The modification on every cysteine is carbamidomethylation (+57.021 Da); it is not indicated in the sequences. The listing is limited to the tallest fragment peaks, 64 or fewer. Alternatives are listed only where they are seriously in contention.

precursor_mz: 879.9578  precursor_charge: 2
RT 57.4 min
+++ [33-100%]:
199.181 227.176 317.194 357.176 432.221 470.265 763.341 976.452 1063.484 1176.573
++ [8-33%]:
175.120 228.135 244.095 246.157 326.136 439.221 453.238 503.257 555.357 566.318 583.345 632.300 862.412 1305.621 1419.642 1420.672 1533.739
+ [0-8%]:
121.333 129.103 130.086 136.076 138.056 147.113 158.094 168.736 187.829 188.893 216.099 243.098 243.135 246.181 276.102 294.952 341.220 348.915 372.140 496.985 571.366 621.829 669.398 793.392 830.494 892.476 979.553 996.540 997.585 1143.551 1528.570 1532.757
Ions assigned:
175.120 y1 +R
246.157 y2 +A
317.194 y3 +A
432.221 y4 +N[Deamidated]
503.257 y5 +A
632.300 y6 +E
763.341 y7 +M
862.412 y8 +V
976.452 y9 +N
1063.484 y10 +S
1176.573 y11 +L
1305.621 y12 +E
1419.642 y13 +N
1532.757 y14 +I
227.176 b2 +LI
583.345 b5 +INE
158.094 y1-NH3
566.318 b5-NH3
979.553 b9-NH3
199.181 a2
216.099 int. NE-CO
228.135 int. IN
243.135 int. EL
244.095 int. NE
341.220 int. IIN
357.176 int. INE
470.265 int. IINE
Candidates, best first: {"LIINELSNVMEAN[Deamidated]AAR": "99%"}
Chemical formula: C74H127N21O26S | Mass error: +1.6 ppm | Explained intensity: 79% | Protein match: Importin-9 (IPO9, Q96P70) | Residues: 920-935 | Observed mass: 1757.901 Da | Order not shown by the fragments: none

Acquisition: Species of origin: Homo sapiens. Enzyme used for proteolysis: trypsin. Note that fragmentation was by HCD.